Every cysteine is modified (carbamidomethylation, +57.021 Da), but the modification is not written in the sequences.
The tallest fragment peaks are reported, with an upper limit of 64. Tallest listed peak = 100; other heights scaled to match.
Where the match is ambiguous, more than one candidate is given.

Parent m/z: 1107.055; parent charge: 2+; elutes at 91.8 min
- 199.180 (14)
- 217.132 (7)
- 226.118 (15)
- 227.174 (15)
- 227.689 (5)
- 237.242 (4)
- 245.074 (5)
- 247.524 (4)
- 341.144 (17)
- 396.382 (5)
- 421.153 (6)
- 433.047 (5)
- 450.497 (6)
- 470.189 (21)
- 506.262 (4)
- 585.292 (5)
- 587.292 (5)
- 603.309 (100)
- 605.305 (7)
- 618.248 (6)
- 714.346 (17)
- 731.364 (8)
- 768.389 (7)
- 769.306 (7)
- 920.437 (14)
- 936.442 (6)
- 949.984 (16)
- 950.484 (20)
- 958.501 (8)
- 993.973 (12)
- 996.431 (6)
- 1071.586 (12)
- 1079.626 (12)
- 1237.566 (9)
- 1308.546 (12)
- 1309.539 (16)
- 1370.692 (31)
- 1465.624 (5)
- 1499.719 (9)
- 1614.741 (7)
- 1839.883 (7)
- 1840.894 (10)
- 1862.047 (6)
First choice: IIFPQDEPSDLNLQPGNSTK [99%]
PTMs: none
Intensity explained: 65%
Backbone bonds with an ion: 10 of 19
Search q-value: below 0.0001
Protein: Transient receptor potential cation channel subfamily M member 7 (TRPM7, Q96QT4)
Residues: 1834-1853
Taxon: Homo sapiens
Precursor neutral mass: 2212.095 Da
Annotation: 199.180 a2, 226.118 int. PQ, 227.174 b2, 245.074 int. DE, 341.144 int. PQD, 470.189 int. PQDE, 506.262 y5, 585.292 y6-H2O, 603.309 y6, 714.346 y7-NH3, 731.364 y7, 920.437 y17^2+, 958.501 y9, 993.973 y18^2+, 1071.586 y10, 1370.692 y13, 1499.719 y14, 1614.741 y15, 1839.883 y17, 1840.894 y17 M+1

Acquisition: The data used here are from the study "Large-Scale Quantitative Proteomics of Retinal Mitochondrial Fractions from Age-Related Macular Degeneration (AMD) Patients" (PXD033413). Source organism: Homo sapiens. Sample details: material: retinal pigment epithelium, organelle-enriched fraction; clinical group: no AMD (Minnesota Grading System stage 1). Enzyme used for proteolysis: trypsin. Which instrument? Orbitrap Fusion Lumos.